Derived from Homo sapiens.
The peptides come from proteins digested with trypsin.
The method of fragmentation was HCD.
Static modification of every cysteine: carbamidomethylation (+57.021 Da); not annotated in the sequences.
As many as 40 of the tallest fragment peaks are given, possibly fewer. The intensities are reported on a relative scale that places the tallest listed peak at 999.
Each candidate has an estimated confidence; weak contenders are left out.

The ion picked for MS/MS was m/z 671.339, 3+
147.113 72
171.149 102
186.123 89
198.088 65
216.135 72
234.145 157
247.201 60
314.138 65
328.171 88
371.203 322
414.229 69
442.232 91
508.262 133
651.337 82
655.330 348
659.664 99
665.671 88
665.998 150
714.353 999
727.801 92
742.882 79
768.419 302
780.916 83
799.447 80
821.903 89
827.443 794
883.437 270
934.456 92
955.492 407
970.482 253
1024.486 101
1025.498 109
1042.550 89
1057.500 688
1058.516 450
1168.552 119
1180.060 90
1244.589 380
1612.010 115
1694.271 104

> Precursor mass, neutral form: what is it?
Neutral mass: 2010.995 Da; formula: (m/z − 1.00728) × 3.

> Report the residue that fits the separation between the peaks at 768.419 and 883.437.
A gap of 115.018 fits aspartate (D), residue mass 115.027.

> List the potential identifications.
[Carbamyl]-GSALRGELQSSDLFHHSK
Estimated probability: 99%

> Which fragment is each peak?
y1 = 147.113; y2-H2O = 216.135; y2 = 234.145; y5(2+) = 328.171; y3 = 371.203; b8(2+) = 414.229; y7(2+) = 442.232; y4 = 508.262; y5 = 655.330; precursor-NH3(3+) = 665.671; b7 = 714.353; y6 = 768.419; a8 = 799.447; b8 = 827.443; y7 = 883.437; b9 = 955.492; y8 = 970.482; b10-NH3 = 1025.498; y9 = 1057.500; y10-NH3 = 1168.552; b12 = 1244.589

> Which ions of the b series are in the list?
b7, b8, b9 and b12.

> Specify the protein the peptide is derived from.
Procollagen-lysine,2-oxoglutarate 5-dioxygenase 1 (PLOD1, Q02809), residues 459 to 476.

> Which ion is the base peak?
It is b7 at m/z 714.353: the first 7 residues (GSALRGE), charge 1+.

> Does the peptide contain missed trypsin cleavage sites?
Cleavage did not occur after R5; the total is 1.